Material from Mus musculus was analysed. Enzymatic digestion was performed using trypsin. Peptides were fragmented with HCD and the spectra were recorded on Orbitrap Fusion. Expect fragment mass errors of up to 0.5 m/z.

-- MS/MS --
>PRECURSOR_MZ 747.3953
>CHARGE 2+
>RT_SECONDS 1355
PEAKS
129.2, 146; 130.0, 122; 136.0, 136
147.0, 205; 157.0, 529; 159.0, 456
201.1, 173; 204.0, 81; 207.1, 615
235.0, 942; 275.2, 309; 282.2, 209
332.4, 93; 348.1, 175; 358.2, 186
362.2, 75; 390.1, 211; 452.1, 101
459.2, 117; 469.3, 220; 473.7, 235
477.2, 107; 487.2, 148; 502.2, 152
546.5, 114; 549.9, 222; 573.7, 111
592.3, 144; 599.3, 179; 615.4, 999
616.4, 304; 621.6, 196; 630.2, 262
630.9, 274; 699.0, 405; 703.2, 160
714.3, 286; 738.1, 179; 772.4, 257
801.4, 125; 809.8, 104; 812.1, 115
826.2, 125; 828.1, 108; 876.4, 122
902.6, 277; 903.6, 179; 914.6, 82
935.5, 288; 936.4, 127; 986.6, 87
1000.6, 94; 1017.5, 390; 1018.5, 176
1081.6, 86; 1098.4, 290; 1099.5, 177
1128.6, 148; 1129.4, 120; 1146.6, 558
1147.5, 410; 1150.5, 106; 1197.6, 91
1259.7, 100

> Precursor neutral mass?
1492.776 Da, from (m/z − 1.00728) × 2.

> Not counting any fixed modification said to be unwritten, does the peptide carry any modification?
No modifications to list.

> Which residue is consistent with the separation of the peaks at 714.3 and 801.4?
For a gap of 87.1, the match is serine (S), with residue mass 87.0.

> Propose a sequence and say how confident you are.
SFLEDTSVPKDKK
ID confidence: 99%

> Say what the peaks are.
- 147.0: y1
- 275.2: y2
- 390.1: y3
- 615.4: y5
- 714.3: y6
- 801.4: y7
- 902.6: y8
- 1017.5: y9
- 1146.6: y10
- 1259.7: y11
- 235.0: b2
- 348.1: b3
- 477.2: b4
- 592.3: b5
- 1128.6: y10-H2O
- 459.2: b4-H2O
- 207.1: a2
- 616.4: y5 isotope
- 903.6: y8 isotope
- 1018.5: y9 isotope
- 1129.4: y10-H2O isotope
- 1147.5: y10 isotope